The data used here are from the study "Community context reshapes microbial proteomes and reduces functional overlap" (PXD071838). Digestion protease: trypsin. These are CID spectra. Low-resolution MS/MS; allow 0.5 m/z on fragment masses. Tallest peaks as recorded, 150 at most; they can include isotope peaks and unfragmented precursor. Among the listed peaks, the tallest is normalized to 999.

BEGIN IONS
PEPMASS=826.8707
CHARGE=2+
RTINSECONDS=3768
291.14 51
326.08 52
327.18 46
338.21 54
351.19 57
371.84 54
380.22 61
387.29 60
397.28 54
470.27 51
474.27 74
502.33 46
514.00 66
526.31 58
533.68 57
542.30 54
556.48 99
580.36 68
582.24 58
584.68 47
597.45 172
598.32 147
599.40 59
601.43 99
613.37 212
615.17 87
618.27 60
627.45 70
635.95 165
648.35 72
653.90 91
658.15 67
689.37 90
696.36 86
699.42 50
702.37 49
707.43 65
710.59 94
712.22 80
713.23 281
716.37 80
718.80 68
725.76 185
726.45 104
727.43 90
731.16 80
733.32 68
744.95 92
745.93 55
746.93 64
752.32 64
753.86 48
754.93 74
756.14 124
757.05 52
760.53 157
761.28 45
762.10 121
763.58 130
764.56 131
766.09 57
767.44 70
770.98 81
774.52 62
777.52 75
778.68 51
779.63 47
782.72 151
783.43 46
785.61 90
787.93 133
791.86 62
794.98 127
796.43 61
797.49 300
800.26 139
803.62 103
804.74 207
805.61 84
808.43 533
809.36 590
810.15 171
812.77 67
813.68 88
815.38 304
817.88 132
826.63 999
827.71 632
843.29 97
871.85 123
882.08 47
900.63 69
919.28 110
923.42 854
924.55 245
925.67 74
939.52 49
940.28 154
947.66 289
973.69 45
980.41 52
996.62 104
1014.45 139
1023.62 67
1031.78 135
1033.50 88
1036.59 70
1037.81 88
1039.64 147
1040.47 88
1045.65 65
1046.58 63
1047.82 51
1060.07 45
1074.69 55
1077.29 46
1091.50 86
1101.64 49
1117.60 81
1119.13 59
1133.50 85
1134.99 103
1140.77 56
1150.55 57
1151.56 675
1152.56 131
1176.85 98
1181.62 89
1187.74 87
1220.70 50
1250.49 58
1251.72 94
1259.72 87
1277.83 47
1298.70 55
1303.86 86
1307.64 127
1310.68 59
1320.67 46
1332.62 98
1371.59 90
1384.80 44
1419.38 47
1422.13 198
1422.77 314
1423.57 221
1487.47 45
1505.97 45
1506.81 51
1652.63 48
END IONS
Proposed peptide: TEDGVDIYFSEYSK
Certainty: very strong, 99%
Modified residues: none
Precursor error: +0.9 ppm
Matched intensity: 19%
Cleavages seen: 10 of 13
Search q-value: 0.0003
Source protein: Lipoprotein (SAMN02745229_00347, A0A1M5QLM2)
Species: Butyrivibrio fibrisolvens
Fragment ions: y3 (397.28); y4 (526.31); y5 (613.37); y6 (760.53); y7 (923.42); y8 (1036.59); y9 (1151.56); y11 (1307.64); y12 (1422.77); b5 (502.33); b13 (1506.81); y3-NH3 (380.22); a5 (474.27); precursor-H2O^2+ (817.88); y7 isotope (924.55); y9 isotope (1152.56)